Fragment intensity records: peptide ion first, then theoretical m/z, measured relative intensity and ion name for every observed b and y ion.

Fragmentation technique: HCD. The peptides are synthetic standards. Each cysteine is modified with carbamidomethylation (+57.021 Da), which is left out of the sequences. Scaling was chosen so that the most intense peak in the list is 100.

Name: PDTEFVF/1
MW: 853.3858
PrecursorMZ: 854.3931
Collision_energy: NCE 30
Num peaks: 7
166.086 9 y_1
213.087 50 b_2
265.155 6 y_2
314.135 75 b_3
443.177 100 b_4
590.246 94 b_5
689.314 21 b_6

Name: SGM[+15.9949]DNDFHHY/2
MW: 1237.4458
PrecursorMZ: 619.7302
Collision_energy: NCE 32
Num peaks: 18
145.061 18 b_2
182.081 9 y_1
292.096 18 b_3
319.140 100 y_2
407.123 15 b_4
416.672 7 y_6^2+
456.199 39 y_3
474.186 8 y_7^2+
529.193 6 b_9^2+
547.703 29 y_8^2+
576.214 29 y_9^2+
603.267 38 y_4
636.193 6 b_6
718.294 35 y_5
832.337 44 y_6
920.320 7 b_8
947.364 80 y_7
1094.400 5 y_8

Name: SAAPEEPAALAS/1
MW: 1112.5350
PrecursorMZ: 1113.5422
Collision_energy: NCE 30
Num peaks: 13
327.166 11 b_4
361.208 5 y_4
456.209 8 b_5
529.298 100 y_6
585.251 34 b_6
658.341 7 y_7
682.304 6 b_7
753.341 16 b_8
824.378 27 b_9
884.436 32 y_9
937.463 23 b_10
955.473 7 y_10
1008.500 9 b_11

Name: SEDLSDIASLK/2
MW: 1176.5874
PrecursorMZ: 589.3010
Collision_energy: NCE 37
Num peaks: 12
147.113 22 y_1
217.082 100 b_2
260.197 20 y_2
332.109 98 b_3
347.229 49 y_3
418.266 43 y_4
445.193 2 b_4
531.350 26 y_5
646.377 15 y_6
733.409 44 y_7
846.493 13 y_8
961.520 27 y_9

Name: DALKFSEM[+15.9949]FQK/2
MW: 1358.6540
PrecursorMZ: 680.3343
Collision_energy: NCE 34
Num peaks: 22
147.113 34 y_1
187.071 61 b_2
275.171 23 y_2
300.155 24 b_3
422.240 24 y_3
428.250 8 b_4
469.718 4 b_8^2+
530.760 47 y_8^2+
569.275 15 y_4
575.319 28 b_5
587.302 14 y_9^2+
622.821 9 y_10^2+
662.351 9 b_6
698.318 10 y_5
785.350 57 y_6
791.393 14 b_7
932.418 100 y_7
938.429 10 b_8
1060.513 33 y_8
1085.497 5 b_9
1173.597 3 y_9
1213.556 2 b_10

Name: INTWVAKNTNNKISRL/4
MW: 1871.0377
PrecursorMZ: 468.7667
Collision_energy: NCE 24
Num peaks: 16
132.102 2 y_1
228.134 6 b_2
375.235 3 y_3
420.246 2 y_11^3+
453.269 4 y_12^3+
464.256 9 b_8^2+
488.319 6 y_4
515.295 10 y_13^3+
530.299 4 y_9^2+
548.978 46 y_14^3+
580.988 19 b_15^3+
586.992 100 y_15^3+
594.346 4 y_10^2+
629.865 11 y_11^2+
679.399 14 y_12^2+
772.439 7 y_13^2+

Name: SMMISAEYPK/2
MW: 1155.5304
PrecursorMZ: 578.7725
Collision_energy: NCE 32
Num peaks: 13
147.113 8 y_1
219.080 86 b_2
244.166 65 y_2
350.120 36 b_3
404.216 2 y_7^2+
407.229 27 y_3
463.204 3 b_4
469.736 2 y_8^2+
536.271 12 y_4
607.309 27 y_5
694.341 100 y_6
807.425 59 y_7
938.465 68 y_8

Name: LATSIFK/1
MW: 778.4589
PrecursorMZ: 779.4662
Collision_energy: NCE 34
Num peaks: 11
147.113 19 y_1
185.128 29 b_2
286.176 22 b_3
294.181 100 y_2
373.208 44 b_4
407.265 26 y_3
486.292 18 b_5
494.297 32 y_4
595.345 36 y_5
633.361 5 b_6
666.382 14 y_6

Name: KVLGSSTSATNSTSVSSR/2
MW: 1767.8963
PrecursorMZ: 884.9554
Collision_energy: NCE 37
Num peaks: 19
175.119 17 y_1
228.171 7 b_2
341.255 7 b_3
349.183 18 y_3
448.251 7 y_4
485.308 8 b_5
535.283 9 y_5
636.331 13 y_6
723.363 18 y_7
837.406 29 y_8
938.454 48 y_9
1009.491 54 y_10
1096.523 63 y_11
1197.571 40 y_12
1284.603 49 y_13
1371.635 41 y_14
1428.656 100 y_15
1541.740 82 y_16
1640.809 16 y_17

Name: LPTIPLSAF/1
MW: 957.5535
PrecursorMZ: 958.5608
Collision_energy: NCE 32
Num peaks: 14
166.086 9 y_1
211.144 35 b_2
237.123 3 y_2
312.192 65 b_3
324.155 11 y_3
425.276 19 b_4
437.239 3 y_4
522.329 7 b_5
534.292 100 y_5
635.413 5 b_6
647.376 6 y_6
722.445 2 b_7
793.482 2 b_8
845.477 2 y_8

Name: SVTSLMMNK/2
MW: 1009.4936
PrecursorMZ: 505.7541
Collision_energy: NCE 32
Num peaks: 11
147.113 8 y_1
187.108 62 b_2
261.156 30 y_2
288.155 8 b_3
392.196 30 y_3
412.704 2 y_7^2+
488.271 3 b_5
523.237 31 y_4
636.321 25 y_5
723.353 31 y_6
824.400 100 y_7

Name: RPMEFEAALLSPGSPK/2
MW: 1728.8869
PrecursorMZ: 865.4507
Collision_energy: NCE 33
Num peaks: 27
147.113 17 y_1
244.166 100 y_2
254.161 3 b_2
331.198 16 y_3
385.202 2 b_3
388.219 4 y_4
466.718 12 b_8^2+
485.272 72 y_5
514.244 6 b_4
523.260 10 b_9^2+
572.304 24 y_6
579.802 4 b_10^2+
623.318 5 b_11^2+
661.313 2 b_5
685.388 4 y_7
790.355 8 b_6
798.472 3 y_8
861.392 5 b_7
869.509 2 y_9
932.429 24 b_8
940.546 2 y_10
1045.514 32 b_9
1158.598 27 b_10
1245.630 63 b_11
1399.704 9 b_13
1486.736 31 b_14
1573.793 2 y_15

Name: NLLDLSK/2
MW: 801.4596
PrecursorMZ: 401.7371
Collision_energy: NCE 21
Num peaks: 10
147.113 2 y_1
228.134 24 b_2
234.145 7 y_2
288.174 2 y_5^2+
341.218 4 b_3
344.716 5 y_6^2+
347.229 7 y_3
462.256 24 y_4
575.340 100 y_5
688.424 7 y_6